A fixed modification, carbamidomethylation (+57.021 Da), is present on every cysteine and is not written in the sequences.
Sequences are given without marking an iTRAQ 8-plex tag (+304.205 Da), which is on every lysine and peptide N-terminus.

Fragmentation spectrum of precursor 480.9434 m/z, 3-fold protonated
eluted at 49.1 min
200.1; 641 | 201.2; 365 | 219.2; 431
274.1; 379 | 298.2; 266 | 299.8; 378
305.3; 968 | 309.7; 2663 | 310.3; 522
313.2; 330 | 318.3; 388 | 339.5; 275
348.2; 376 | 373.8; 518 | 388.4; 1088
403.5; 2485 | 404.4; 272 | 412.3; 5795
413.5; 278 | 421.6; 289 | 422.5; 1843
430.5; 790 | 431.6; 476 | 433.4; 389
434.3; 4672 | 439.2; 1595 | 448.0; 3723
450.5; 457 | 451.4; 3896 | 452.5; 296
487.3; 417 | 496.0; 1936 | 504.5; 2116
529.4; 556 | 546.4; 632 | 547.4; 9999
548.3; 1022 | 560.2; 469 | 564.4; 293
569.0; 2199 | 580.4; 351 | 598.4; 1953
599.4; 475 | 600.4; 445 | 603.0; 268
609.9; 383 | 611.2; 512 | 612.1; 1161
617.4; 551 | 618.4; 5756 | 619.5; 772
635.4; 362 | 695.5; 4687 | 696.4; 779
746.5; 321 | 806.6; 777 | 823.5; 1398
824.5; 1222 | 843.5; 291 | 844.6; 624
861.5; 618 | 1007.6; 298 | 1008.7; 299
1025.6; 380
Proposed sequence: IEAENEK
Conf.: uncertain, 60%
Also possible: LEAENEK, outside chance, 30%; EIAENEK, outside chance, 5%
Identified fragments (first sequence): 451.4 [y1] | 580.4 [y2] | 823.5 [y4] | 412.3 [y4(2+)] | 448.0 [y5(2+)] | 547.4 [b2] | 618.4 [b3] | 309.7 [b3(2+)] | 861.5 [b5] | 496.0 [b6(2+)] | 433.4 [y1-H2O] | 434.3 [y1-NH3] | 403.5 [y4-H2O(2+)] | 529.4 [b2-H2O] | 843.5 [b5-H2O] | 422.5 [b5-H2O(2+)] | 439.2 [y5-H2O(2+) or y5-NH3(2+)] | 452.5 [y1 13C] | 548.3 [b2 13C] | 619.5 [b3 13C]

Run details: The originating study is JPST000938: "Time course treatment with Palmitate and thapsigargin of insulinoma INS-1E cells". The sample comes from Rattus rattus. Recorded for this sample: material: INS-1E insulinoma cells; strain: INS-1E. The protease here was trypsin. Acquisition details: instrument LTQ Orbitrap Velos, fragmentation CID. Low-resolution MS/MS; allow 0.5 m/z on fragment masses.